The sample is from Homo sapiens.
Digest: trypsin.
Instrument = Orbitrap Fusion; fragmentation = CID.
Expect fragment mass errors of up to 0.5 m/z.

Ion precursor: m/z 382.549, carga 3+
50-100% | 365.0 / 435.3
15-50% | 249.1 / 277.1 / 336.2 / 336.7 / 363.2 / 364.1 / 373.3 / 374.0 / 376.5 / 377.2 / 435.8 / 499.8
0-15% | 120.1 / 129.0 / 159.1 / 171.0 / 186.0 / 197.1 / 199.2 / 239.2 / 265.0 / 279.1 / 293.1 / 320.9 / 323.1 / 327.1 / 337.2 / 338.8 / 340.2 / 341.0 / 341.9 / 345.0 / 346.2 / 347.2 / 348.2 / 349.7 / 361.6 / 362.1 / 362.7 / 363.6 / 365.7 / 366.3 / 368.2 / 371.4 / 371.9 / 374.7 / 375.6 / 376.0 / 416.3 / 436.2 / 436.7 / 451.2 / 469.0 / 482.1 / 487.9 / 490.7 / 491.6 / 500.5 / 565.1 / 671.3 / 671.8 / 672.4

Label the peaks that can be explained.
[(120.1, "immonium F"), (249.1, "a2"), (277.1, "b2"), (336.2, "y6^2+"), (435.3, "y8^2+"), (499.8, "y9^2+"), (671.3, "y6")]

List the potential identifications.
FEVVPGKNQK [firm]

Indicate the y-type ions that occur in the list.
y6, y8 and y9.

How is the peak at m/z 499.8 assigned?
That's y9^2+ at m/z 499.8, in other words the last 9 residues (EVVPGKNQK), charge 2+.

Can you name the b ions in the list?
b2.